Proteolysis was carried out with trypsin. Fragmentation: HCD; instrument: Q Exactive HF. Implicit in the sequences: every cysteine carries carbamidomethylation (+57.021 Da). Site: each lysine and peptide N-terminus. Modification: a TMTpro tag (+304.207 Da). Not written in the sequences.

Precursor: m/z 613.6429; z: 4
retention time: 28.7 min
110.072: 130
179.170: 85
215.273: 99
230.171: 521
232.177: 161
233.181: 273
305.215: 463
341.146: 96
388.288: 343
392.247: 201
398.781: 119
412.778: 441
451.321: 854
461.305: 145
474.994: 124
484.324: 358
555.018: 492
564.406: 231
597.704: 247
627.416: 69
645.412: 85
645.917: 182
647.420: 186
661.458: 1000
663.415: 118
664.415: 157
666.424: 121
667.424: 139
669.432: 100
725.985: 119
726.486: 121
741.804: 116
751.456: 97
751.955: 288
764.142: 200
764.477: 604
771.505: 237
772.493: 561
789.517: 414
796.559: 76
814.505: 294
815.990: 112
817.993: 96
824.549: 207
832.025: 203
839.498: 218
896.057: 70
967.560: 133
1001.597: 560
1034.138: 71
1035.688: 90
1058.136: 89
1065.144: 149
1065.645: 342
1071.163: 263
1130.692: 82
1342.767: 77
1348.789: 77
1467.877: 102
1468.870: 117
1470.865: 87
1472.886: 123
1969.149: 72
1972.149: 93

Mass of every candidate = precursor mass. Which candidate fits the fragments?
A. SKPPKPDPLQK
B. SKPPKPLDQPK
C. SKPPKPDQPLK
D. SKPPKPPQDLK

C, SKPPKPDQPLK.

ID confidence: 99%
Fragment ions:
305.22 → intact tag
341.15 → internal PDQ
392.25 → b1
412.78 → b2++
451.32 → y1
461.31 → b3++
484.32 → b5+++
555.02 → b7+++
564.41 → y2
597.70 → b8+++
627.42 → internal KPP
661.46 → y3
725.99 → b5++
726.49 → b5++ isotope
771.51 → y4-H2O
772.49 → y4-NH3
789.52 → y4
796.56 → a2
814.51 → y9++
824.55 → b2
832.03 → b7++
839.50 → internal PPKPD
896.06 → b8++
967.56 → internal PPKPDQ
1001.60 → y6